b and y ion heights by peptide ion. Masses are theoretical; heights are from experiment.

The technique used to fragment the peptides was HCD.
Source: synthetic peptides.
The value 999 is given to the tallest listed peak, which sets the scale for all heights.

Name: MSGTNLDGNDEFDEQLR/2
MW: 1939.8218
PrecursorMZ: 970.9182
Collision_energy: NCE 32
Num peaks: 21
175.1190 157 y1
219.0798 103 b2
276.1013 37 b3
288.2030 97 y2
377.1489 48 b4
416.2616 146 y3
491.1919 54 b5
545.3042 382 y4
604.2759 67 b6
660.3311 190 y5
719.3029 30 b7
807.3995 262 y6
936.4421 356 y7
1051.4691 260 y8
1165.5120 176 y9
1222.5334 922 y10
1337.5604 999 y11
1450.6445 327 y12
1564.6874 175 y13
1665.7351 19 y14
1722.7566 29 y15

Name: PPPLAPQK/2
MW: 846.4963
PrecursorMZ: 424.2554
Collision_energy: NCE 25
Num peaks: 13
147.1128 100 y1
195.1128 103 b2
327.2027 229 y6²⁺
372.2242 76 y3
375.7291 999 y7²⁺
405.2496 15 b4
443.2613 28 y4
476.2867 101 b5
556.3453 22 y5
573.3395 19 b6
653.3981 401 y6
701.3981 63 b7
750.4509 205 y7

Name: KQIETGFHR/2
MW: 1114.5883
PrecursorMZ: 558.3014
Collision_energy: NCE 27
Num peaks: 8
175.1190 347 y1
257.1608 154 b2
494.2540 227 y8²⁺
516.2678 184 y4
617.3154 304 y5
746.3580 344 y6
859.4421 999 y7
987.5007 702 y8

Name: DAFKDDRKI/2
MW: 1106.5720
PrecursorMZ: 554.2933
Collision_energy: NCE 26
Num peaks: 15
187.0713 115 b2
260.1969 107 y2
334.1397 142 b3
387.7271 315 y6²⁺
416.2980 263 y3
461.2613 829 y7²⁺
488.7460 570 b8²⁺
496.7798 999 y8²⁺
531.3250 455 y4
577.2617 279 b5
646.3519 683 y5
692.2886 221 b6
774.4468 559 y6
848.3897 136 b7
921.5153 205 y7

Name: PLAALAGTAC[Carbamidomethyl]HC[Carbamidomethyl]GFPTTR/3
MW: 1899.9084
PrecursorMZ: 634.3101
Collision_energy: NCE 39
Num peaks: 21
175.1190 769 y1
211.1441 999 b2
276.1666 108 y2
282.1812 611 b3
311.1714 84 y5²⁺
353.2183 294 b4
377.2143 69 y3
474.2671 566 y4
488.2269 161 y8²⁺
568.2422 73 y9²⁺
603.7608 55 y10²⁺
621.3355 122 y5
678.3569 458 y6
682.7953 125 y12²⁺
718.3139 146 y13²⁺
774.8560 68 y14²⁺
838.3876 556 y7
975.4465 317 y8
1135.4772 200 y9
1364.5834 196 y12
1435.6205 117 y13

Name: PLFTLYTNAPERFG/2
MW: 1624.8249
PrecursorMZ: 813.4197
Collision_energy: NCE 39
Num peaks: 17
211.1441 999 b2
223.1077 24 y2
358.2125 240 b3
379.2088 234 y3
459.2602 139 b4
508.2514 21 y4
572.3442 20 b5
584.2933 12 y10²⁺
605.3042 299 y5
676.3413 171 y6
790.3842 173 y7
891.4319 350 y8
1054.4952 485 y9
1167.5793 245 y10
1268.6270 268 y11
1415.6954 257 y12
1528.7794 49 y13

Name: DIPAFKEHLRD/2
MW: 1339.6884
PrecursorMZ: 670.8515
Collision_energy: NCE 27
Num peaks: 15
134.0448 16 y1
229.1183 28 b2
290.1459 17 y2
326.1711 15 b3
472.7511 32 y7²⁺
508.2696 20 y8²⁺
540.2889 30 y4
556.7960 999 y9²⁺
604.3328 32 b10²⁺
613.3380 137 y10²⁺
669.3315 56 y5
797.4265 43 y6
944.4948 41 y7
1015.5320 29 y8
1112.5847 106 y9